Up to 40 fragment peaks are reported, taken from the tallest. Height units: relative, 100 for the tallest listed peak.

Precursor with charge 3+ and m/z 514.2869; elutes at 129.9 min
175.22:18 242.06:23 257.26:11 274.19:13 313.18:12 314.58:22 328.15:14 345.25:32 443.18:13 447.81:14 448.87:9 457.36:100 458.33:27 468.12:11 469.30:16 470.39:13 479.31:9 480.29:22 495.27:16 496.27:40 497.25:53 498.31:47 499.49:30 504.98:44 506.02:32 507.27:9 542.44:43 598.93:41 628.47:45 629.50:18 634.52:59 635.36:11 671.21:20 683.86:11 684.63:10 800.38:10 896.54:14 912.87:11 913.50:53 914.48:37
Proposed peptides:
1) [+57.0215]-QEAIDWLLGLAVR: 0.65
Observed mass: 1539.839 Da
Identified fragments: 175.22 y1; 257.26 y2-NH3; 274.19 y2; 314.58 y6^2+; 328.15 y3-NH3; 345.25 y3; 457.36 b7^2+; 458.33 y4; 504.98 b8-H2O^2+; 542.44 b9^2+; 598.93 b10^2+; 628.47 y6; 629.50 y6 M+1; 634.52 b11^2+; 683.86 b12^2+; 800.38 b6; 913.50 b7; 914.48 b7 M+1

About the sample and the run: Derived from Rattus norvegicus. Conditions of this sample: strain: A10 (ATCC CRL-1476); material: aortic vascular smooth muscle cells; medium: high glucose DMEM with 10% fetal bovine serum; treatment: rabbit serum control pull-down; extract: immunoprecipitate eluate. For digestion, trypsin was used. MS2 spectra: CID, acquired on LTQ Orbitrap Elite. Fragment masses are of low resolution, good to about 0.5 m/z.